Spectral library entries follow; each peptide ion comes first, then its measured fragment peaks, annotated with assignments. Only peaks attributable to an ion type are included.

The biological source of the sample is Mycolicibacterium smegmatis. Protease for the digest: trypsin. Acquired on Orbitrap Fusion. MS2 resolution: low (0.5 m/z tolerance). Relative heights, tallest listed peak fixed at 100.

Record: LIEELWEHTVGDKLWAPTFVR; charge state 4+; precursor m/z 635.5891
199.2:100(a2)  619.4:66(y5)  690.4:47(y6)  876.5:42(y7)  620.3:30(y5 13C)  877.5:30(y7 13C)
227.2:26(b2)  159.1:25(imm. W)  691.4:19(y6 13C)  175.1:15(y1)  989.6:12(y8)  310.2:11(y5++)
421.3:9(y3)  522.4:9(y4)  805.1:8(y14-H2O++)  602.4:7(y5-NH3)
Certainty: 99%

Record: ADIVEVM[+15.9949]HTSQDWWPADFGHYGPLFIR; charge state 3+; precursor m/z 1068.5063
159.1:100(imm. W)  745.6:77(y13++)  702.4:44(y6)  865.6:32(y7)  300.1:30(b3)  175.2:29(y1)
501.9:23(y8++)  866.6:23(y7 13C)  703.4:20(y6 13C)  1206.7:20(y10)  1059.7:20(y9)  136.1:20(imm. Y)
604.0:19(y10++)  528.2:19(b5)  1207.6:18(y10 13C)  838.8:18(y14++)  399.2:15(b4)  1002.8:15(y8)
272.2:14(a3)  187.1:13(b2)  1060.6:13(y9 13C)  169.1:12(b2-H2O)  530.5:12(y9++ or y4-H2O)  1342.6:11(b12)
288.2:11(y2)  1215.9:9(y20++)  645.4:9(y5)  1062.8:9(precursor-H2O+++)  1101.8:8(b19++)  1490.8:8(y13 13C)
847.5:8(y7-H2O)  1489.8:8(y13)
Certainty: 99%